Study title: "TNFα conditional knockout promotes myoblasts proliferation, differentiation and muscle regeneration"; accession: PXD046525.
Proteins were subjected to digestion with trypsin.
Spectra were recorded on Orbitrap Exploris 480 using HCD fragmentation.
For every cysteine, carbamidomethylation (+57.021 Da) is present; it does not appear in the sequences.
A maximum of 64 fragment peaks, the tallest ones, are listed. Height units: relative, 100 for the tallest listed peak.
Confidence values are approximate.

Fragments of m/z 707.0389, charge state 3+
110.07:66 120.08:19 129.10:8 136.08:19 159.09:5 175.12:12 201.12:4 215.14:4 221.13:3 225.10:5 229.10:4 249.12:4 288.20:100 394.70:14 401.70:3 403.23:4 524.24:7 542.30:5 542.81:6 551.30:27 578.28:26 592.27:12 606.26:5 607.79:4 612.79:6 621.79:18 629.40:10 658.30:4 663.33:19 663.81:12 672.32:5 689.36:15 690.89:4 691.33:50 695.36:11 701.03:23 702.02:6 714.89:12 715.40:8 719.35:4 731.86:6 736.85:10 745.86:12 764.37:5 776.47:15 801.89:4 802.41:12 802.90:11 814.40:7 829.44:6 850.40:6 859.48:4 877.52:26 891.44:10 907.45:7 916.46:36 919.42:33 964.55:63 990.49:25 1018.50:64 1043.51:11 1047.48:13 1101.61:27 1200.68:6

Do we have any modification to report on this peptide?
No, nothing to report.

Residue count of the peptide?
The peptide is 18 residues long.

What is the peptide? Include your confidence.
1. RGCFAVPMVHSTFLIDLR (confident)

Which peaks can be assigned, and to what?
110.07 → Imm-H
120.08 → Imm-F
175.12 → y_1
221.13 → internal TF-CO
225.10 → internal HS
229.10 → internal PM
249.12 → internal TF
288.20 → y_2
394.70 → b_7²⁺
403.23 → y_3
542.30 → y_9-H2O²⁺
542.81 → y_9-H2O²⁺ 13C
551.30 → y_9²⁺
578.28 → b_10²⁺
592.27 → b_5
612.79 → b_11-H2O²⁺
621.79 → b_11²⁺
629.40 → y_5
663.81 → b_12-NH3²⁺
672.32 → b_12²⁺
691.33 → b_6
701.03 → precursor-H2O³⁺
714.89 → y_12²⁺
736.85 → b_13-H2O²⁺
745.86 → b_13²⁺
776.47 → y_6
877.52 → y_7
907.45 → b_16-H2O²⁺
916.46 → b_16²⁺
919.42 → b_8
964.55 → y_8
1018.50 → b_9
1101.61 → y_9
1200.68 → y_10